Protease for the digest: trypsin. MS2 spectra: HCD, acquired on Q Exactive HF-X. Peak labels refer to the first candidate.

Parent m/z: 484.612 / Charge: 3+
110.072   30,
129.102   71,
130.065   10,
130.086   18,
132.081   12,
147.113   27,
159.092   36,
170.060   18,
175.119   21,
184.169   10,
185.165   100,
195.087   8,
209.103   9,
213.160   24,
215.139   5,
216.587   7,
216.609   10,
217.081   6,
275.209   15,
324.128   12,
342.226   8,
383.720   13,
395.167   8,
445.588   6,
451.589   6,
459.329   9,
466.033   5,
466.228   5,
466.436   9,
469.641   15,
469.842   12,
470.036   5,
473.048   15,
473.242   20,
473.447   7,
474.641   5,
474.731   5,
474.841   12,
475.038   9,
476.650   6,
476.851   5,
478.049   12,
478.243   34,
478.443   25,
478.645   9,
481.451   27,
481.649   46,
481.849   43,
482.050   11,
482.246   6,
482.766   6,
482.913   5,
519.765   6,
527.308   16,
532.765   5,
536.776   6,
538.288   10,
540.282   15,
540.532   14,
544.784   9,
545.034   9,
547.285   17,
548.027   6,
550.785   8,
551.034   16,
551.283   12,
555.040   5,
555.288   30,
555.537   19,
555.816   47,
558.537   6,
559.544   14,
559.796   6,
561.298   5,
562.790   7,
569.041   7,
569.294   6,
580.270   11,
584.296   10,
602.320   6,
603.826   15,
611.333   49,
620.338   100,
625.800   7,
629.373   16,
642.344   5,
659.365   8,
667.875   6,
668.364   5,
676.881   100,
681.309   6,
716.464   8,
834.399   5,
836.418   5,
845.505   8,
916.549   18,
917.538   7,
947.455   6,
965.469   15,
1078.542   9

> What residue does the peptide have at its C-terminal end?
That is lysine (K).

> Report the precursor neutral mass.
With 1.00728 as the proton mass, (m/z − 1.00728) × 3 = 1450.814 Da.

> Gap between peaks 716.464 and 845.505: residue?
The peaks are 129.041 apart, matching glutamate (E) with residue mass 129.043.

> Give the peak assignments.
m/z 147.113: y1
m/z 275.209: y2
m/z 459.329: y4
m/z 716.464: y6
m/z 845.505: y7
m/z 916.549: y8
m/z 527.308: y9++
m/z 555.816: y10++
m/z 620.338: y11++
m/z 676.881: y12++
m/z 451.589: y12+++
m/z 213.160: b2
m/z 532.765: b10++
m/z 129.102: y1-H2O
m/z 130.086: y1-NH3
m/z 611.333: y11-H2O++
m/z 667.875: y12-H2O++
m/z 668.364: y12-NH3++
m/z 185.165: a2
m/z 324.128: int EGH
m/z 395.167: int EGHA
m/z 110.072: H immonium

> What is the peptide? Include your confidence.
1. VLEGHAEKEALKK, 99%